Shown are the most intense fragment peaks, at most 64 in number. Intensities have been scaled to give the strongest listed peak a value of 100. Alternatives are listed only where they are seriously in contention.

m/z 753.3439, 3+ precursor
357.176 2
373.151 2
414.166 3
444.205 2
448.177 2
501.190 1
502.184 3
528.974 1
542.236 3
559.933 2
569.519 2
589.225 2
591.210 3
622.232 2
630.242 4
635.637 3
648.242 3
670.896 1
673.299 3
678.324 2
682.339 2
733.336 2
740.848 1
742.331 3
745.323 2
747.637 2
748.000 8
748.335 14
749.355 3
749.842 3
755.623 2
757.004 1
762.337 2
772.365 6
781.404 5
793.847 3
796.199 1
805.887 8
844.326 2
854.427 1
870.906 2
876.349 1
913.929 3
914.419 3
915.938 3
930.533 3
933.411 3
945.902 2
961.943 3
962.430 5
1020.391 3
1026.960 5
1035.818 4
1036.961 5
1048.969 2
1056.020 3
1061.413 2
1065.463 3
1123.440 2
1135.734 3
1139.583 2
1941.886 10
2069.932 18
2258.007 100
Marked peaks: 2258.01 is parent | 2069.93 is y17 | 1941.89 is y16 | 805.89 is y13^2+ | 781.40 is y6 | 1026.96 is y17-NH3^2+ | 962.43 is y16-H2O^2+ | 630.24 is b6-H2O | 749.36 is y12^2+ | 648.24 is b6 | 502.18 is b5-NH3 | 414.17 is b4-H2O | 913.93 is y15^2+ | 682.34 is y5 | 357.18 is internal QDL | 740.85 is y12-NH3^2+ | 501.19 is b5-H2O | 876.35 is b8
Plausible peptides:
1) TSQN[+0.9840]SELN[+0.9840]NMQDLVEDYKK | 40%
2) TSQ[+0.9840]NSELN[+0.9840]NMQDLVEDYKK | 15%
3) TSQN[+0.9840]SELNN[+0.9840]MQDLVEDYKK | 15%
4) TSQN[+0.9840]SELNNMQ[+0.9840]DLVEDYKK | 5%
The doubt is over which residue is modified.
Measured neutral mass: 2257.010 Da

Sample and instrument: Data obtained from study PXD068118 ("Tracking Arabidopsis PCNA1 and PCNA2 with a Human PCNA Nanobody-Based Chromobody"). The sample was taken from Arabidopsis thaliana. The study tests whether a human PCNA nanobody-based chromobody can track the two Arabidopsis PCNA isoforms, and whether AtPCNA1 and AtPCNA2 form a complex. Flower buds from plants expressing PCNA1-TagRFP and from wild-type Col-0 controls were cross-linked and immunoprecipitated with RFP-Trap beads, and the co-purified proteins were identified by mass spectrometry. Sample conditions: material: flower buds; treatment: pull-down with RFP-Trap; extract: formaldehyde cross-linked RFP-Trap immunoprecipitate. The proteins were cleaved with trypsin. The instrument in this experiment was timsTOF Pro 2.